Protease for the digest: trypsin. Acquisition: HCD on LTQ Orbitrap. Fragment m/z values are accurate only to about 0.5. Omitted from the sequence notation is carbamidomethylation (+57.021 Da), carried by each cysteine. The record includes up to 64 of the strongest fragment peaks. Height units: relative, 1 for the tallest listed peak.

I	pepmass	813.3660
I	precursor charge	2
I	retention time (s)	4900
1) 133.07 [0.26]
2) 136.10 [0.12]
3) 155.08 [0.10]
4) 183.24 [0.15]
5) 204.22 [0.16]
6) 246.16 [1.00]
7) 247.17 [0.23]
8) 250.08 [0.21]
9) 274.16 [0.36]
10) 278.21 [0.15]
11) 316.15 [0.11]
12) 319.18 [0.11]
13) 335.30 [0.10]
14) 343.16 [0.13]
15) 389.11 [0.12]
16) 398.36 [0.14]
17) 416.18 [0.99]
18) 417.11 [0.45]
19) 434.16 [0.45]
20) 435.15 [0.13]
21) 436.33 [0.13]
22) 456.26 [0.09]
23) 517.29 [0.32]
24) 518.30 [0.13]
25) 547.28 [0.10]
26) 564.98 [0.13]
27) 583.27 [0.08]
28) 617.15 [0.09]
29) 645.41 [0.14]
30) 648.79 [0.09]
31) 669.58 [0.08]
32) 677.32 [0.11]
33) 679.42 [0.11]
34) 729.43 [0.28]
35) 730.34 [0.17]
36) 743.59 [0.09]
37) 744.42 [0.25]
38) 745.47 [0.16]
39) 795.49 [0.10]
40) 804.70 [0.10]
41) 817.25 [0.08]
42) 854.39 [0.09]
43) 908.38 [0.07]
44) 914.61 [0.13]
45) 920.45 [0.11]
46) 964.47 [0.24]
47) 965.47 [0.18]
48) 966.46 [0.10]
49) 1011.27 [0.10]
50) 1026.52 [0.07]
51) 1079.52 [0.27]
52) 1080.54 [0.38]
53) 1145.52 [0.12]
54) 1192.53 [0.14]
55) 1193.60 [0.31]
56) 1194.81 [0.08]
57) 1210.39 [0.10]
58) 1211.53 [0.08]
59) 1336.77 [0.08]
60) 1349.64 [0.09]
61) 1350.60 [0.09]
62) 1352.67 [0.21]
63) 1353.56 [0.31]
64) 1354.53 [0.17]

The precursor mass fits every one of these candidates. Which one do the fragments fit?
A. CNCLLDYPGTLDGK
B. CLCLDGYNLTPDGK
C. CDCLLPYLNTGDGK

B - CLCLDGYNLTPDGK.

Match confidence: secure
Assignments:
* 133.07 = a1
* 136.10 = imm. Y
* 204.22 = y2
* 246.16 = a2
* 274.16 = b2
* 319.18 = y3
* 416.18 = y4 or b3-H2O
* 434.16 = b3
* 435.15 = b3 isotope
* 517.29 = y5
* 518.30 = y5 isotope
* 547.28 = b4
* 744.42 = y7
* 745.47 = y7 isotope
* 854.39 = a7
* 964.47 = y9
* 965.47 = y9 isotope
* 1079.52 = y10
* 1192.53 = y11 or b10-H2O
* 1193.60 = b10-NH3
* 1352.67 = y12